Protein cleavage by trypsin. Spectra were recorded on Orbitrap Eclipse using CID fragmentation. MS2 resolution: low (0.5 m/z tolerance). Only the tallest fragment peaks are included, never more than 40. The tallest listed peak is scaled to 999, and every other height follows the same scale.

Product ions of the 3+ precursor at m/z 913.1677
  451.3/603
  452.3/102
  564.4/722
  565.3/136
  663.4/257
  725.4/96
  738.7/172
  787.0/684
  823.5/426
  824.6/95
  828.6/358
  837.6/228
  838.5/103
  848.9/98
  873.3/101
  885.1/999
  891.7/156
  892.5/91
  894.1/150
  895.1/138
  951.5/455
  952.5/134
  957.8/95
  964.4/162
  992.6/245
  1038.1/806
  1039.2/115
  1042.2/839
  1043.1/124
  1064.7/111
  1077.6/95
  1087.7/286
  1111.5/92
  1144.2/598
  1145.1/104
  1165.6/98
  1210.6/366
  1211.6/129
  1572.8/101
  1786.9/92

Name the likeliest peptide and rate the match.
[TMTpro]-QYEILC[Carbamidomethyl]VSQFTLQC[Carbamidomethyl]VLK[TMTpro]
Estimated confidence: near certain, 99%

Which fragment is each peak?
885.1 = b12-H2O++ or y12-H2O++, 1038.1 = b14++, 564.4 = y2+, 787.0 = b10++, 451.3 = y1+, 1144.2 = b16++, 951.5 = y5+ or b5+, 823.5 = y4+, 1210.6 = b7+, 828.6 = b11-H2O++, 1087.7 = b15++, 663.4 = y3+, 837.6 = b11++, 894.1 = y12++ or b12++, 565.3 = y2+ iso1, 1211.6 = b7+ iso1, 1064.7 = y6+, 452.3 = y1+ iso1, 1572.8 = b10+, 1165.6 = y7+, 725.4 = b3+, 824.6 = y4+ iso1, 957.8 = b13++, 1786.9 = b12+ or y12+, 1111.5 = b6+